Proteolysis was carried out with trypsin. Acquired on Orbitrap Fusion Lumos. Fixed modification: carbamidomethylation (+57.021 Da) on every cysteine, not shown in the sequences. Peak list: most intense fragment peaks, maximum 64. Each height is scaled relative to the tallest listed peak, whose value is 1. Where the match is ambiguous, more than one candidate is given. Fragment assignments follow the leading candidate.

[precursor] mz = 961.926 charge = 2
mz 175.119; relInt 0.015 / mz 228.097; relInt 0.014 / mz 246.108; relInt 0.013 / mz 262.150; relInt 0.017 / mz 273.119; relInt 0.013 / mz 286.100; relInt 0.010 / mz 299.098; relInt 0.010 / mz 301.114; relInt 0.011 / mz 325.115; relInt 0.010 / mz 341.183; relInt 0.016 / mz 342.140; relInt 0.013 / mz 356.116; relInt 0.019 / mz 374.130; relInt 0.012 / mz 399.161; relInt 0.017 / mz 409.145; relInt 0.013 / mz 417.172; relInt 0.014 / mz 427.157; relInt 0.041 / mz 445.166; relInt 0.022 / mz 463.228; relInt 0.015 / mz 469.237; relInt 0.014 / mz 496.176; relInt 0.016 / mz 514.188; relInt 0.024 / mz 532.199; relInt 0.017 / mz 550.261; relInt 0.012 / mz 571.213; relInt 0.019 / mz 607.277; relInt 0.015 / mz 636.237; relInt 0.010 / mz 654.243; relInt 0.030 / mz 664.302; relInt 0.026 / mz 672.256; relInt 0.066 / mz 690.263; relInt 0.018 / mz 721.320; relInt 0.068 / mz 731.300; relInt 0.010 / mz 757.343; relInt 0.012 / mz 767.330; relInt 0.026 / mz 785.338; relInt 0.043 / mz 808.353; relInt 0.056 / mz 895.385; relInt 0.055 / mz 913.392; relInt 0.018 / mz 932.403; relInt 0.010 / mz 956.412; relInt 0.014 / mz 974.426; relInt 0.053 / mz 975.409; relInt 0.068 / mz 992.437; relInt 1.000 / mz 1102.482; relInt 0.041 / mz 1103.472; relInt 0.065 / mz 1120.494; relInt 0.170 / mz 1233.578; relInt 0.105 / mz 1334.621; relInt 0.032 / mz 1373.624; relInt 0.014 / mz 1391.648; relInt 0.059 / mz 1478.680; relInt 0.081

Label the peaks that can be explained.
175.119 (y1), 262.150 (y2), 463.228 (y4), 550.261 (y5), 607.277 (y6), 664.302 (y7), 721.320 (y8), 808.353 (y9), 895.385 (y10), 992.437 (y11), 1120.494 (y12), 1233.578 (y13), 1334.621 (y14), 1391.648 (y15), 1478.680 (y16), 374.130 (b5), 445.166 (b6), 532.199 (b7), 690.263 (b9), 974.426 (y11-18), 975.409 (y11-17), 1102.482 (y12-18), 1103.472 (y12-17), 299.098 (b4-18), 356.116 (b5-18), 427.157 (b6-18), 514.188 (b7-18), 571.213 (b8-18), 672.256 (b9-18), 785.338 (b10-18), 913.392 (b11-18), 417.172 (a6), 228.097 (internal-SGT-18), 246.108 (internal-SGT), 273.119 (internal-SGGA)

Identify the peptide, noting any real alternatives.
DGSGGASGTLQPSSGGGSSNSR [firm]